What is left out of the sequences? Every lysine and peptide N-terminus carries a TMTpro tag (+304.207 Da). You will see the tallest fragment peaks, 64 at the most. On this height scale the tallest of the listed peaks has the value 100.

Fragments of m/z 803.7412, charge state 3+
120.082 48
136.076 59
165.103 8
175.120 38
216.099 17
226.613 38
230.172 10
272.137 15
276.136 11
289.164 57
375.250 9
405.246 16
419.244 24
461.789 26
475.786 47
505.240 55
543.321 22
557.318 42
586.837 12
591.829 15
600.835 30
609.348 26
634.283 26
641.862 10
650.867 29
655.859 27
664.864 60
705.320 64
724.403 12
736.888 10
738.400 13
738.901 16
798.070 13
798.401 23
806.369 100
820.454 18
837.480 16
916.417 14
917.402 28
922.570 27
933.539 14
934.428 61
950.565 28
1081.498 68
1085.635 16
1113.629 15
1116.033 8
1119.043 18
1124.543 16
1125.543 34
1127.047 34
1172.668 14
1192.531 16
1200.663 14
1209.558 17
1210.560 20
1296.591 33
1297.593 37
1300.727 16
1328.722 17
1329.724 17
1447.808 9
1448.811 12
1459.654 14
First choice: RSTSTLYSQFQTAESENR (confidence 99%)
Mods: only the fixed ones
Matched intensity: 79%
Bonds covered: 12 of 17
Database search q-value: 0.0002
Source protein: Myotubularin-related protein 5 (Sbf1, Q6ZPE2)
Stretches of unproven order: R1-T5, S15-E16
Peak identities: 120.082 imm. F, 136.076 imm. Y, 175.120 y1, 216.099 int SQ, 272.137 y2-NH3, 276.136 int QF, 289.164 y2, 419.244 b5²⁺, 475.786 b6²⁺, 505.240 y4, 557.318 b7²⁺, 591.829 b8-H2O²⁺, 600.835 b8²⁺, 634.283 y5, 655.859 b9-H2O²⁺, 664.864 b9²⁺, 705.320 y6, 738.400 b10²⁺, 738.901 b10²⁺+i, 798.070 precursor-NH3³⁺, 798.401 precursor-NH3³⁺+i, 806.369 y7, 820.454 b5-NH3, 837.480 b5, 916.417 y8-H2O, 917.402 y8-NH3, 922.570 a6, 933.539 b6-NH3, 934.428 y8, 950.565 b6, 1081.498 y9, 1085.635 a7, 1113.629 b7, 1172.668 a8, 1192.531 y10-NH3, 1200.663 b8, 1209.558 y10, 1210.560 y10+i, 1296.591 y11, 1297.593 y11+i, 1300.727 a9, 1328.722 b9, 1329.724 b9+i, 1459.654 y12

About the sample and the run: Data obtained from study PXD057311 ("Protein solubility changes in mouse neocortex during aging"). This one is from Mus musculus. Experimental condition: run type: fraction series; material: neocortex; fraction: basic pH fraction 64. Digestion protease: trypsin. Tandem mass spectra were obtained on Orbitrap Exploris 480 by means of HCD fragmentation.